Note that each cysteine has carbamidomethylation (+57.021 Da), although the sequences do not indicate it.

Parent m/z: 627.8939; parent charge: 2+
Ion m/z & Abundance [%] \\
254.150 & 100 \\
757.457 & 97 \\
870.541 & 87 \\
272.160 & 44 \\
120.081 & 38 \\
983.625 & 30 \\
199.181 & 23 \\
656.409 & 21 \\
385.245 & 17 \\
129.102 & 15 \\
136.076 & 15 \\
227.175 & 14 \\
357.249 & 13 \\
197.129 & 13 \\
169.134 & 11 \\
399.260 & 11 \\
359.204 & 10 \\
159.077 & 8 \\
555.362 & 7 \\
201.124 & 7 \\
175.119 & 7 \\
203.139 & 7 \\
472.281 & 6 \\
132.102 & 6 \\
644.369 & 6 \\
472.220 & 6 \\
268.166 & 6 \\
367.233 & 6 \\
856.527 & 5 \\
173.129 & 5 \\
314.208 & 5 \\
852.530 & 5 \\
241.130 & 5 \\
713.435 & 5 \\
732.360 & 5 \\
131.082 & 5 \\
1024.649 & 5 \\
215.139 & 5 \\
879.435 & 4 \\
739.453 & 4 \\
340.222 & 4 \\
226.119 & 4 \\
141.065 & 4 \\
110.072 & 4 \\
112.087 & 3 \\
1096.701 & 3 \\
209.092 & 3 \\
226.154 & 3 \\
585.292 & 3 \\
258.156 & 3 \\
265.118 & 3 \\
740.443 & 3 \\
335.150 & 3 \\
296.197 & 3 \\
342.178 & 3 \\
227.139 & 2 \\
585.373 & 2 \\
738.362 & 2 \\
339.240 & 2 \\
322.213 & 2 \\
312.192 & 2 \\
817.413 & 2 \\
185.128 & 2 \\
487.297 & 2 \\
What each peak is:
132.102,y1
203.139,y2
399.260,y4
555.362,y5
656.409,y6
757.457,y7
870.541,y8
983.625,y9
1096.701,y10
159.077,b2
272.160,b3
385.245,b4
856.527,b8
185.128,y2-H2O
739.453,y7-H2O
852.530,y8-H2O
141.065,b2-H2O
254.150,b3-H2O
367.233,b4-H2O
131.082,a2
357.249,a4
169.134,PV-CO internal
173.129,SL-CO internal
197.129,PV internal
199.181,LL-CO internal
201.124,SL internal
215.139,IT internal
227.175,LL internal
258.156,TR internal
268.166,PVA internal
296.197,SLL-H2O internal
314.208,SLL internal
359.204,TTR internal
112.087,imm(R-NH3)
Candidate: ASLLITTRPVAL [firm]
Mods: none; Chemical formula: C57H103N15O16; Calculated monoisotopic mass: 1253.7707 Da; Intensity explained: 78%; Backbone bonds with an ion: 9 of 11; Source protein: NACHT, LRR and PYD domains-containing protein 3 (Nlrp3, Q8R4B8); Specificity: one end was not made by the enzyme

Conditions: In terms of species, the sample is from Mus musculus. The peptides result from digestion with trypsin. Fragment spectra were generated by HCD and measured on Q Exactive HF.